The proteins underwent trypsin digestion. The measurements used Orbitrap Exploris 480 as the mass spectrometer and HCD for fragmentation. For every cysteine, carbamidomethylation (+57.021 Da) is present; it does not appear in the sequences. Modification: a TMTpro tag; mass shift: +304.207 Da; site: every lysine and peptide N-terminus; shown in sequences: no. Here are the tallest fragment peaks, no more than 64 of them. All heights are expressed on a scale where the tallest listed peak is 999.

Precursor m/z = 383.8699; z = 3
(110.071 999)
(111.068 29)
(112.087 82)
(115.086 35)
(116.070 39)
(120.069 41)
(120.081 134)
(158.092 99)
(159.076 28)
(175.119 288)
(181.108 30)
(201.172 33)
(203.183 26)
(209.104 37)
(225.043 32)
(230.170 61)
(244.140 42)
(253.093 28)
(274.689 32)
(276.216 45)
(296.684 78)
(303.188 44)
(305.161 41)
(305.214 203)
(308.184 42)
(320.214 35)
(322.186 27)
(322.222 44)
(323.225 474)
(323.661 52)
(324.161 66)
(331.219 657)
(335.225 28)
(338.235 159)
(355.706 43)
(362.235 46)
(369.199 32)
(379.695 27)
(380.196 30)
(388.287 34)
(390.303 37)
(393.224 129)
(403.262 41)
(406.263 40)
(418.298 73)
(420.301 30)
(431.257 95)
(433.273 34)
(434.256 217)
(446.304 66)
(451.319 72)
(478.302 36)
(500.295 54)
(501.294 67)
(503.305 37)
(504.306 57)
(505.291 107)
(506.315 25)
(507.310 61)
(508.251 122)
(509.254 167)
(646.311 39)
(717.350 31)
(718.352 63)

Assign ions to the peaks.
ion	m/z
y1	175.119
y2	322.186
y3	393.224
y4	508.251
b1	434.256
b2	505.291
y1-NH3	158.092
y2-NH3	305.161
a1	406.263
H immonium	110.071
R-NH3 immonium	112.087
F immonium	120.081
intact tag	305.214

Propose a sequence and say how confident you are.
EAHDAFR [very high]

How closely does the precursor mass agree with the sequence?
The m/z should be 383.8706 in theory, so the error is -1.8 ppm.